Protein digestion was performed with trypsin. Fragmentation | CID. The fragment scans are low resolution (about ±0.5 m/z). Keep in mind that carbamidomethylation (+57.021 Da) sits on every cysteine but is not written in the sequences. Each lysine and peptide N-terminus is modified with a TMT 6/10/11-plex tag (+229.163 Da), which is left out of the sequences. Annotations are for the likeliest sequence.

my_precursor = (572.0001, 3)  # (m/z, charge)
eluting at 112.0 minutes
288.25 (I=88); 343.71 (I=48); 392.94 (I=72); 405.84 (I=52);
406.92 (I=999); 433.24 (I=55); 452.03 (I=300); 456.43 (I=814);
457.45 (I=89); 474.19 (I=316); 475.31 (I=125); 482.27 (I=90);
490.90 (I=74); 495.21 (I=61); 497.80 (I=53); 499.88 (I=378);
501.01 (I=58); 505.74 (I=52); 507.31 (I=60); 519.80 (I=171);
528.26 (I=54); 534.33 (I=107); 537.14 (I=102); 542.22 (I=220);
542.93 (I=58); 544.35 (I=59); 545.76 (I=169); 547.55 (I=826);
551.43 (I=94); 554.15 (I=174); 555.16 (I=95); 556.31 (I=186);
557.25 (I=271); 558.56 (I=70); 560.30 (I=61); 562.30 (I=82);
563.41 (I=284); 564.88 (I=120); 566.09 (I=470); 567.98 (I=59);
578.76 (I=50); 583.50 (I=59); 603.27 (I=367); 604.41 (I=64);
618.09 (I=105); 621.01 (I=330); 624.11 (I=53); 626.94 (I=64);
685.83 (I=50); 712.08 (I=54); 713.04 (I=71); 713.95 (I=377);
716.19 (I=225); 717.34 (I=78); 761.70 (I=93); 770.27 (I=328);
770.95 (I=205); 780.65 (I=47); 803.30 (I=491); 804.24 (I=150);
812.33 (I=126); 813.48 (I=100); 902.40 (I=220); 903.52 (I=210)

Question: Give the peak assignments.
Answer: b6++ at 406.92, y7++ at 452.03, b7++ at 456.43, y3 at 474.19, y3 iso1 at 475.31, b8++ at 499.88, b3 at 528.26, b9++ at 556.31, prec-H2O+++ at 566.09, y4 at 603.27, y4 iso1 at 604.41, b10++ at 621.01, b11++ at 713.95, y5 at 716.19, y5 iso1 at 717.34, b12++ at 770.27, y6 at 803.30, y6 iso1 at 804.24, b6 at 812.33, y7 at 902.40

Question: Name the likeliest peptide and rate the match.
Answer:
1. QGLANVVSLEWLR, probability 99%

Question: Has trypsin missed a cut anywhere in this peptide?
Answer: Zero.

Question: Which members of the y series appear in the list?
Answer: y3, y4, y5, y6 and y7.